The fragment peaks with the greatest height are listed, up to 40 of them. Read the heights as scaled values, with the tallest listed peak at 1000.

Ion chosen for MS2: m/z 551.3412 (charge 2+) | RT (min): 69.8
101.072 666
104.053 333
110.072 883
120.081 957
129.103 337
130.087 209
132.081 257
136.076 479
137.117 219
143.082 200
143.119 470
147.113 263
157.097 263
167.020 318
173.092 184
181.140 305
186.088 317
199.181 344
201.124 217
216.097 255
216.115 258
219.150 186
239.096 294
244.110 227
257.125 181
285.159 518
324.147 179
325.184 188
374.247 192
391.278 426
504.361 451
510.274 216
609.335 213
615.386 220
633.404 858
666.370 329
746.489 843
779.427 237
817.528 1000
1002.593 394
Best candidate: VGQALELPLR[+6.0201] (secure, 99%)
Chemical formula: C43[13C]6H86N14O14; Monoisotopic mass: 1100.6649 Da; Precursor mass error: +2.7 ppm; Intensity explained: 41%; Cleavages seen: 7 of 9; Measured neutral mass: 1100.668 Da; Residues the ladder does not order: V1-G2, P8-L9
Fragment assignments: 817.528 y7; 633.404 y5; 746.489 y6; 101.072 imm Q; 285.159 b3; 504.361 y4; 391.278 y3; 129.103 a2; 181.140 y1; 157.097 b2; 374.247 y3-NH3; 257.125 GQA internal

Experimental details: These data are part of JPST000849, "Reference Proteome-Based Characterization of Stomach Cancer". The sample was prepared from Homo sapiens. Recorded for this sample: strain: SNU-16; material: cells; health: stomach cancer; fraction: fraction 6. Protease for the digest: trypsin. Note that the data were acquired on Q Exactive with HCD fragmentation.